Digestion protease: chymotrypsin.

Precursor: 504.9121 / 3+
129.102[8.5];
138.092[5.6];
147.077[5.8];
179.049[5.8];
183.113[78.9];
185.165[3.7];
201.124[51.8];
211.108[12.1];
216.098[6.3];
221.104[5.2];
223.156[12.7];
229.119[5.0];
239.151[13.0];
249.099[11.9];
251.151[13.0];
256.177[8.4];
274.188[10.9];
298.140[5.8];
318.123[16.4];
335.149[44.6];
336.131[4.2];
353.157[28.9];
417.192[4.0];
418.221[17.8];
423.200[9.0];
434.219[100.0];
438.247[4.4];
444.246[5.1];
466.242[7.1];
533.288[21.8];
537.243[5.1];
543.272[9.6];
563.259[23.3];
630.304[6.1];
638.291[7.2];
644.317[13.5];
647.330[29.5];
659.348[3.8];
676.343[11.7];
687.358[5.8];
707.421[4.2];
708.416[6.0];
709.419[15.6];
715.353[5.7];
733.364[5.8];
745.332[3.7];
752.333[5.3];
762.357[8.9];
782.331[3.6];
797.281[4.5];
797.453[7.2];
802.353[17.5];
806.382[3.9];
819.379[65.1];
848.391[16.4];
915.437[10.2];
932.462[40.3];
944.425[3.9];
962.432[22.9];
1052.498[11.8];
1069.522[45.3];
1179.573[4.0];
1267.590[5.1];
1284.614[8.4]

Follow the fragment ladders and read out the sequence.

Precursor record: m/z 504.9121 | charge 3+ | neutral mass 1511.714 Da.

y series, read from the C-terminus, starting from water plus a proton (19.018):
y1 179.049: +160.031 = C(+57.02)
y2 335.149: +156.100 = R
y3 434.219: +99.070 = V
y4 533.288: +99.069 = V
y5 647.330: +114.042 = N
y6 762.357: +115.027 = D
y7 819.379: +57.022 = G
y8 932.462: +113.083 = L/I
y9 1069.522: +137.060 = H
y11 1284.614: +215.092 = a gap, perhaps N + T, or Q + S
Remainder from the last y ion to MH+: 228.11 = a gap, perhaps D + L/I, or E + V, or M + P

Partial sequence: <gap 228.11><gap 215.092>HLGDNVVRC(+57.02). I and L are not distinguished.

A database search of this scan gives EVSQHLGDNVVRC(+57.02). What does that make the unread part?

EV weighs 228.111, for the gap of 228.11.
SQ weighs 215.091, for the gap of 215.092.
The peptide's calculated mass is 1511.715 Da.

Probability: 99%
Fragment matches: 434.219 -> y3; 819.379 -> y7; 201.124 -> a2; 1069.522 -> y9; 335.149 -> y2; 932.462 -> y8; 647.330 -> y5; 353.157 -> int SQH; 563.259 -> b5-H2O; 962.432 -> b9-H2O; 533.288 -> y4; 802.353 -> y7-NH3; 848.391 -> b8-H2O; 318.123 -> y2-NH3; 251.151 -> int HL; 223.156 -> int HL-CO; 211.108 -> b2-H2O; 1052.498 -> y9-NH3; 676.343 -> b6-H2O; 915.437 -> y8-NH3; 423.200 -> int HLGD; 762.357 -> y6; 256.177 -> int VR; 1284.614 -> y11; 466.242 -> int SQHL; 216.098 -> int SQ; 630.304 -> y5-NH3; 179.049 -> y1; 733.364 -> b7-H2O; 298.140 -> b3-H2O; 1267.590 -> y11-NH3; 229.119 -> b2; 1179.573 -> y10-H2O; 417.192 -> y3-NH3; 745.332 -> y6-NH3